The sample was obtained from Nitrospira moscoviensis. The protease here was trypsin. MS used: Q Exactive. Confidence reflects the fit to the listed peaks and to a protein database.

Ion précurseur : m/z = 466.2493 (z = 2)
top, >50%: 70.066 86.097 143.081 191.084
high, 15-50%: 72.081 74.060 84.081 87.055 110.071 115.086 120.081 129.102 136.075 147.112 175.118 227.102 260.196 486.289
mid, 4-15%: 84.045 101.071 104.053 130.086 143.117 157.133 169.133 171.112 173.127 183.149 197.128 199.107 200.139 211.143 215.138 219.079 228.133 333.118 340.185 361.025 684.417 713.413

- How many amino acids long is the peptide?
  8 residues.

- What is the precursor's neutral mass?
  (m/z − 1.00728) × 2 = 930.484 Da.

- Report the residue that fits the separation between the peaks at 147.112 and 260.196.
  The observed gap, 113.084, agrees with the residue mass of leucine or isoleucine (L/I), 113.084.

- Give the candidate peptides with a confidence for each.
  * SMNLPEIK | 99%

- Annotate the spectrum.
  70.07 imm. P
84.05 imm. E-H2O
84.08 imm. K-NH3
86.10 imm. L/I
87.06 imm. N
104.05 imm. M
129.10 y1-H2O
130.09 y1-NH3
147.11 y1
183.15 int. LP-CO
191.08 a2
199.11 int. PE-CO
200.14 int. NL-CO
211.14 int. LP
219.08 b2
227.10 int. PE
228.13 int. NL
260.20 y2
333.12 b3
340.19 int. LPE
486.29 y4
713.41 y6

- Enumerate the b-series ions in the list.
  b2 and b3.